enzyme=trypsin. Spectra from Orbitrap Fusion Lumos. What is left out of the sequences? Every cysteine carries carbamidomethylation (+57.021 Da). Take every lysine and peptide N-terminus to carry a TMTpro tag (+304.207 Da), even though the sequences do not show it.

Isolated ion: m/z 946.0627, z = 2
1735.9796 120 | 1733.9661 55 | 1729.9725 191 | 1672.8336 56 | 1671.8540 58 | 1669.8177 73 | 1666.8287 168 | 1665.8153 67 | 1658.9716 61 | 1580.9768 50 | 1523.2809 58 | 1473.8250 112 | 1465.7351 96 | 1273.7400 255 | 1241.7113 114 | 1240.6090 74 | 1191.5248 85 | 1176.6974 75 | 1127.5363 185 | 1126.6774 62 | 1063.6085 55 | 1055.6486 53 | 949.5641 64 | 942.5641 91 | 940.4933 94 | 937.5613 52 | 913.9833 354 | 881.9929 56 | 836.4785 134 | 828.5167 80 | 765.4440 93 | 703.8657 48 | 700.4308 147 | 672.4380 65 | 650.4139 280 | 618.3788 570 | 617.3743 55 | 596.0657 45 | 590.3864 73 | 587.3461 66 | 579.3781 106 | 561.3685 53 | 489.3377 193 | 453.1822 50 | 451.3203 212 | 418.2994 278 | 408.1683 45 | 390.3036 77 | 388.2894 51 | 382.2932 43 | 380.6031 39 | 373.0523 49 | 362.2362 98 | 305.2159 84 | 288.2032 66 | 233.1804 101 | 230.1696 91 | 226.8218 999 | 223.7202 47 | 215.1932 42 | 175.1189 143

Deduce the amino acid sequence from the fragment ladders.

Given a precursor m/z of 946.0627 and a charge of 2+, the neutral mass equals 1890.111 Da.

y fragments, read from the C-terminus, starting with one water and one proton (19.018):
y1 451.3203: +432.3025 = K(+304.21)
y2 579.3781: +128.0578 = Q
y3 650.4139: +71.0358 = A
y4 765.4440: +115.0301 = D
y5 836.4785: +71.0345 = A
y6 949.5641: +113.0856 = L/I
y7 1063.6085: +114.0444 = N
y8 1176.6974: +113.0889 = L/I
y9 1273.7400: +97.0426 = P
y11 1473.8250: +200.0850 = possibly A + E (order not shown)
Going from the last y ion to the whole peptide (MH+): 417.29 = L/I with the terminal +304.21

Take a proton (1.007) as the start and read the b series from the N-terminus:
b1 418.2994: +417.2921 = L/I with the terminal +304.21
b2 489.3377: +71.0383 = A
b3 618.3788: +129.0411 = E
b5 828.5167: +210.1379 = possibly L/I + P (order not shown)
b6 942.5641: +114.0474 = N
b7 1055.6486: +113.0845 = L/I
b8 1126.6774: +71.0288 = A
b9 1241.7113: +115.0339 = D
Remaining mass between the last b ion and MH+ - H2O: 631.40 = a gap that this step does not resolve

Peptide match LAEPINLADAQK; calc. mass 1890.107 Da. These steps cannot tell L from I.

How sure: 0.99
Matched peaks: tag ion = 305.22; a1 = 390.30; b1 = 418.30; y1 = 451.32; b2 = 489.34; y2-H2O = 561.37; y2 = 579.38; a3 = 590.39; b3 = 618.38; y3 = 650.41; y4 = 765.44; b5 = 828.52; y5 = 836.48; prec-NH3++ = 937.56; b6 = 942.56; y6 = 949.56; b7 = 1055.65; y7 = 1063.61; b8 = 1126.68; y8 = 1176.70; b9 = 1241.71; y9 = 1273.74; y11 = 1473.83